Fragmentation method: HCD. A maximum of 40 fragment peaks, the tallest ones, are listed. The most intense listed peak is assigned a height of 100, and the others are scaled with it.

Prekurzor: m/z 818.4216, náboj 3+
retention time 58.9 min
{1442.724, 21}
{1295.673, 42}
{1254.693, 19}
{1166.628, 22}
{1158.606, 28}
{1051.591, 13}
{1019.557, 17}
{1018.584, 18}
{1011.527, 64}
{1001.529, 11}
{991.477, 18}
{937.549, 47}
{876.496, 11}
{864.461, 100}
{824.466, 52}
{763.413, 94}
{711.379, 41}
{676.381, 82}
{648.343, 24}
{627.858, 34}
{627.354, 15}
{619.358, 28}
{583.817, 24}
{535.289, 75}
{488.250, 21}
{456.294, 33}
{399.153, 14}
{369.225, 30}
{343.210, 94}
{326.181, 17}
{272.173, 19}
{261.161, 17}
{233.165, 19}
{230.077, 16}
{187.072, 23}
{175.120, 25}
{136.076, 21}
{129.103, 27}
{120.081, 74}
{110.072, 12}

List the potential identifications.
RPTINELLNDEFFTSGYIPAR
Estimated probability: 0.99
Alternatives: nothing close

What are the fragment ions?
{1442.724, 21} b12
{1295.673, 42} b11
{1254.693, 19} none
{1166.628, 22} b10
{1158.606, 28} y10
{1051.591, 13} b9
{1019.557, 17} none
{1018.584, 18} none
{1011.527, 64} y9
{1001.529, 11} none
{991.477, 18} none
{937.549, 47} b8
{876.496, 11} none
{864.461, 100} y8
{824.466, 52} b7
{763.413, 94} y7
{711.379, 41} b6
{676.381, 82} y6
{648.343, 24} b11++
{627.858, 34} none
{627.354, 15} none
{619.358, 28} y5
{583.817, 24} b10++
{535.289, 75} none
{488.250, 21} none
{456.294, 33} y4
{399.153, 14} none
{369.225, 30} none
{343.210, 94} y3
{326.181, 17} y3-NH3
{272.173, 19} none
{261.161, 17} none
{233.165, 19} none
{230.077, 16} int ND
{187.072, 23} none
{175.120, 25} y1
{136.076, 21} Imm-Y
{129.103, 27} none
{120.081, 74} Imm-F
{110.072, 12} none

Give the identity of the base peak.
m/z: 864.461 | Ion: y8 | Description: the last 8 residues (TSGYIPAR), charge 1+

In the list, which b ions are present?
b6, b7, b8, b9, b10, b11 and b12.

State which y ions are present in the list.
y1, y3, y4, y5, y6, y7, y8, y9 and y10.

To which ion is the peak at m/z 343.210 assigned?
The identity of the m/z 343.210 peak is y3: the last 3 residues (PAR), charge 1+.